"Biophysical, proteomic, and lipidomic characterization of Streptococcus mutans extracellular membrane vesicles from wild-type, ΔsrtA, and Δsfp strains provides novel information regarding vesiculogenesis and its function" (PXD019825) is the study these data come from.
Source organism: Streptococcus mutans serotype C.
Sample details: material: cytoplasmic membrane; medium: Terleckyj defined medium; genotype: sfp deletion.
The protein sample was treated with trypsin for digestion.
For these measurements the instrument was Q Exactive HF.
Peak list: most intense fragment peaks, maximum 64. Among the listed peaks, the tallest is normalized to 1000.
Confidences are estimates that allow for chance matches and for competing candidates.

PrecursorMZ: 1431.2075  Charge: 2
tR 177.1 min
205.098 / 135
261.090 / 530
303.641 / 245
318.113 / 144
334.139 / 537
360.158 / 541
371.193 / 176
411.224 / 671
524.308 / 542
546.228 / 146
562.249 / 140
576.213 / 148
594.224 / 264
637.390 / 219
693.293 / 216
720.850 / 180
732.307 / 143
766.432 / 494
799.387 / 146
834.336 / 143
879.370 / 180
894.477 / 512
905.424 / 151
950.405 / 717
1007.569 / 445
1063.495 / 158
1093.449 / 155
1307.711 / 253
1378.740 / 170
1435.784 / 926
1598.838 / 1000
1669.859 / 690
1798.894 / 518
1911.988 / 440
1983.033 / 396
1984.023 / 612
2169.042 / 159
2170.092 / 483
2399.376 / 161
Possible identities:
  FGEMEVWALEAYGASNVLQEILTYK, probability 99%
Monoisotopic mass: 2860.3993 Da
Error: +0.4 ppm
Bond coverage: 18 of 24
Source protein: DNA-directed RNA polymerase subunit beta (rpoB, Q8DS46)
Observed mass: 2860.400 Da
Ion assignments: 205.098 -> b2 | 261.090 -> internal-EM | 318.113 -> internal-GEM | 334.139 -> b3 | 360.158 -> internal-MEV | 371.193 -> internal-LQE | 411.224 -> y3 | 524.308 -> y4 | 576.213 -> b5-H2O | 594.224 -> b5 | 637.390 -> y5 | 693.293 -> b6 | 766.432 -> y6 | 879.370 -> b7 | 894.477 -> y7 | 950.405 -> b8 | 1007.569 -> y8 | 1063.495 -> b9 | 1307.711 -> y11 | 1378.740 -> y12 | 1435.784 -> y13 | 1598.838 -> y14 | 1669.859 -> y15 | 1798.894 -> y16 | 1911.988 -> y17 | 1983.033 -> y18 | 1984.023 -> y18 isotope